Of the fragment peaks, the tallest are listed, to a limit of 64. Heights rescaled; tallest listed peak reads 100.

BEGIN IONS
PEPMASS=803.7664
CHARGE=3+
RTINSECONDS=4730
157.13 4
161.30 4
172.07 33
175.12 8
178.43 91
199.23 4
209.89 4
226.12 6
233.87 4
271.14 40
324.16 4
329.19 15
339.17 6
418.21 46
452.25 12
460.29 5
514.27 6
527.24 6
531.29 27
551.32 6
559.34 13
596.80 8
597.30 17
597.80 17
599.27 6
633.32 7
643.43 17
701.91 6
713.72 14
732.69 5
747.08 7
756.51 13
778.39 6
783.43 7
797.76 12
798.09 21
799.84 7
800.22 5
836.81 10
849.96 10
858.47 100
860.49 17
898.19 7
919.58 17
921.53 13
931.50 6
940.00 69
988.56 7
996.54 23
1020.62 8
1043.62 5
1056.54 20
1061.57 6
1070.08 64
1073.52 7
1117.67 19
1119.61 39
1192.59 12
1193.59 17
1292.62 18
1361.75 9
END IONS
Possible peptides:
- [Carbamyl]-QVFLYPEKDEPTYILNIKR (high, 90%)
Modifications: carbamylation on the N-terminus
Monoisotopic mass: 2408.2740 Da
Precursor error: +1.4 ppm
Observed mass: 2408.277 Da
Annotated peaks:
172.07: b1
175.12: y1
271.14: b2
418.21: b3
460.29: y7++
514.27: b4-NH3
531.29: b4
559.34: y9++
599.27: int PEKDE
643.43: y5
713.72: y17+++
756.51: y6
797.76: precursor-H2O+++
798.09: precursor-NH3+++
849.96: y14-NH3++
858.47: y14++
919.58: y7
931.50: y15-NH3++
940.00: y15++
996.54: y16++
1020.62: y8
1061.57: y17-NH3++
1070.08: y17++
1117.67: y9
1119.61: y18++
1292.62: b10
1361.75: y11

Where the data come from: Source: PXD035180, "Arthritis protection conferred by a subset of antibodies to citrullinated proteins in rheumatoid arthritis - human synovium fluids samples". The sample derives from Homo sapiens. Conditions of this sample: material: synovial fluid, immunoprecipitated; clinical group: rheumatoid arthritis. The peptides come from proteins digested with trypsin. Note that the data were acquired on Orbitrap Fusion Lumos with HCD fragmentation.